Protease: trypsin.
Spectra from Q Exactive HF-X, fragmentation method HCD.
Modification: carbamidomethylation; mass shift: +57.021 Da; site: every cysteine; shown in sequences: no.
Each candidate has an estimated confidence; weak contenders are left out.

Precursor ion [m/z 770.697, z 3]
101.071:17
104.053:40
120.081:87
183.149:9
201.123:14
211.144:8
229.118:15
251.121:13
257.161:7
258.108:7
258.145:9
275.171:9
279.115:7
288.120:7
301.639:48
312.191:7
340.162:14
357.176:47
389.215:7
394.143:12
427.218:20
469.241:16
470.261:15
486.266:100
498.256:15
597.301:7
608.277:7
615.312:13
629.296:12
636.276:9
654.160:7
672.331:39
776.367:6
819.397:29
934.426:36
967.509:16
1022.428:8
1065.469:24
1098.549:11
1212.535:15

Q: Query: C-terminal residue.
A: Lysine, written K.

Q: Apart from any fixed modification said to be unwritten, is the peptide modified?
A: Nope.

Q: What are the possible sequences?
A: VEQLPLTDAMFMDFGEPNQK
Estimated probability: 99%

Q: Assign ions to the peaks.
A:
Q immonium: 101.071
M immonium: 104.053
F immonium: 120.081
int LP-CO: 183.149
a2: 201.123
int LP: 211.144
b2: 229.118
int MF-CO: 251.121
y2-H2O: 257.161
int EQ: 258.108
y2-NH3: 258.145
y2: 275.171
int MF: 279.115
int TDA: 288.120
int PLT: 312.191
int PNQ: 340.162
b3: 357.176
y3: 389.215
int FMD: 394.143
int PLTD: 427.218
y4-NH3: 469.241
b4: 470.261
y4: 486.266
int PLTDA: 498.256
y5-H2O: 597.301
y5: 615.312
int PLTDAM: 629.296
y6: 672.331
y7: 819.397
y8: 934.426
b9: 967.509
y9: 1065.469
b10: 1098.549
y10: 1212.535

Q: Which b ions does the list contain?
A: b2, b3, b4, b9 and b10.

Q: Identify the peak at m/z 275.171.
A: Assignment for m/z 275.171: y2, i.e. the last 2 residues (QK), charge 1+.

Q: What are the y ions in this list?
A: y2, y3, y4, y5, y6, y7, y8, y9 and y10.